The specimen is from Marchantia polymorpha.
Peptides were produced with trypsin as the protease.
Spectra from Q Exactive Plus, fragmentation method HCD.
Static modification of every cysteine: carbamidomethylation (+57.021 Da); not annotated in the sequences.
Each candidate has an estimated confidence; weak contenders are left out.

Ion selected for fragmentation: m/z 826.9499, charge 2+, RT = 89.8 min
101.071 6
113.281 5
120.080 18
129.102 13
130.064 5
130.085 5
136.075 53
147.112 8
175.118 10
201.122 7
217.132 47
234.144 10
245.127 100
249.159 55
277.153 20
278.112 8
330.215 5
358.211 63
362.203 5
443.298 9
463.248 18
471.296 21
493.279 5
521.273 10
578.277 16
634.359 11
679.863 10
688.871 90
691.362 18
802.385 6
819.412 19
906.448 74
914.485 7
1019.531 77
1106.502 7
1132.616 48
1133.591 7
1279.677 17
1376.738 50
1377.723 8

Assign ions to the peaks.
y1 +K at 147.112 | y2 +S at 234.144 | y3 +Q at 362.203 | y4 +T at 463.248 | y5 +D at 578.277 | y6 +I at 691.362 | y7 +Q at 819.412 | y8 +S at 906.448 | y9 +L at 1019.531 | y10 +I at 1132.616 | y11 +F at 1279.677 | y12 +P at 1376.738 | y12²⁺ at 688.871 | b2 +YL at 277.153 | b4 +PF at 521.273 | b5 +I at 634.359 | y1-H2O at 129.102 | y1-NH3 at 130.085 | y7-NH3 at 802.385 | y12-H2O²⁺ at 679.863 | a2 at 249.159 | a4 at 493.279 | int LS at 201.122 | int PF-CO at 217.132 | int PF at 245.127 | int LPF at 358.211 | int LPFI at 471.296 | Q immonium at 101.071 | F immonium at 120.080 | Y immonium at 136.075

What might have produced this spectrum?
YLPFILSQIDTQSK
Conf.: 0.99

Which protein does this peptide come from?
Cullin-associated NEDD8-dissociated protein 1 (Mp_1g02440, A0AAF6AKQ6), residues 890 to 903 (not unique: other genes encoding it, 1).